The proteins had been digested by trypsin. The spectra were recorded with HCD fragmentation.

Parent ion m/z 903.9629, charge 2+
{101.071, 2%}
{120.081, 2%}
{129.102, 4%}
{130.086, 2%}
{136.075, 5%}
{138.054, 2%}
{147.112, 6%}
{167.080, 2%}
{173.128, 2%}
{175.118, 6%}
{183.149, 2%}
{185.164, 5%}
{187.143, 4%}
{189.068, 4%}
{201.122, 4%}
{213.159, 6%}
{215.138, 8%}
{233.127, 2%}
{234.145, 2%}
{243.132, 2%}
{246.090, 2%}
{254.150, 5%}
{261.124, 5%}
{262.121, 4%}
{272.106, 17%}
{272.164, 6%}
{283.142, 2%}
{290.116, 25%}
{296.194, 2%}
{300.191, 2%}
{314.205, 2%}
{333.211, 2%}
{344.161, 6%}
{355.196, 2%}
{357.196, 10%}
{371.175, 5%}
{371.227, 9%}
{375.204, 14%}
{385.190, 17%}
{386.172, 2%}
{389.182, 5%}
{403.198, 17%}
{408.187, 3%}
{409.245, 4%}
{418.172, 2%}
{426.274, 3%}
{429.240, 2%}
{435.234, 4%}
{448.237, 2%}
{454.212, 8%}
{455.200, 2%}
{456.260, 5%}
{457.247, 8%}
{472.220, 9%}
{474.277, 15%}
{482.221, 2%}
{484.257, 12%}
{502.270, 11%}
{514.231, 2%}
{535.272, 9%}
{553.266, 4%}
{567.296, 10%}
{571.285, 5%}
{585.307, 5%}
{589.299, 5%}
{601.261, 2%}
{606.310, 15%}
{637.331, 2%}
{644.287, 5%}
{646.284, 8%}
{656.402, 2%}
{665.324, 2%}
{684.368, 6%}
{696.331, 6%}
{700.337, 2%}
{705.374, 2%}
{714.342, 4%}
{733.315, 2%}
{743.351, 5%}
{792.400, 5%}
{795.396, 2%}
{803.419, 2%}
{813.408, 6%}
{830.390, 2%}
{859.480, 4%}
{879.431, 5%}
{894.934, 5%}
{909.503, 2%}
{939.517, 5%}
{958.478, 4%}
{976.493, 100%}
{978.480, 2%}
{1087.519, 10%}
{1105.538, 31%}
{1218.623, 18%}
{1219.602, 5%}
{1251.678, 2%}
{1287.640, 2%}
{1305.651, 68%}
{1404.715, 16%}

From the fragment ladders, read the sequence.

Charge 2+ and m/z 903.9629 put the neutral mass of the precursor at 1805.911 Da.

y-ion series, C-terminus onward, starting at 19.018 (water plus a proton):
y1 147.112: +128.094 = K
y2 234.145: +87.033 = S
y3 333.211: +99.066 = V
y4 448.237: +115.026 = D
y5 535.272: +87.035 = S
y6 606.310: +71.038 = A
y7 705.374: +99.064 = V
y8 792.400: +87.026 = S
y9 879.431: +87.031 = S
y10 976.493: +97.062 = P
y11 1105.538: +129.045 = E
y12 1218.623: +113.085 = L/I
y13 1305.651: +87.028 = S
y14 1404.715: +99.064 = V
Interval from the last y ion to the full peptide (MH+): 402.20 = an unresolved gap

b ions in order from the N-terminus, measured from a proton (1.007):
b2 189.068: +188.061 = perhaps G + M, or S + T (order unknown)
b3 290.116: +101.048 = T
b4 403.198: +113.082 = L/I
b5 502.270: +99.072 = V
b6 589.299: +87.029 = S

From these steps alone: <gap 188.061>TLVSLEPSSVASDVSK. L is written for L/I.

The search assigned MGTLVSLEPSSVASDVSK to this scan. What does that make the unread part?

188.061 = MG (calculated 188.062)
Whole peptide: calculated 1805.908 Da, measured 1805.911.

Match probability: 99%
Explained peaks: y10 at 976.49; y13 at 1305.65; y11 at 1105.54; b3 at 290.12; y12 at 1218.62; b3-18 at 272.11; b4-18 at 385.19; b4 at 403.20; y14 at 1404.72; y6 at 606.31; a4 at 375.20; b5-18 at 484.26; b5 at 502.27; y11-18 at 1087.52; int(GTLV) at 371.23; y5 at 535.27; int(TL) at 215.14; b8-18 at 813.41; b7-18 at 684.37; int(LV) at 213.16; y1 at 147.11; b6-18 at 571.29; int(LV-28) at 185.16; b6 at 589.30; y8 at 792.40; y9 at 879.43; b2 at 189.07; y1-18 at 129.10; int(SL) at 201.12; y11^2 at 553.27; a3 at 262.12; int(TL-28) at 187.14; y10-18 at 958.48; y13-18 at 1287.64; y3 at 333.21; int(TLV-18) at 296.19; y4 at 448.24; y7 at 705.37; y2 at 234.15; int(SL-28) at 173.13; int(TLV) at 314.21; y1-17 at 130.09; int(LVS) at 300.19; int(LE) at 243.13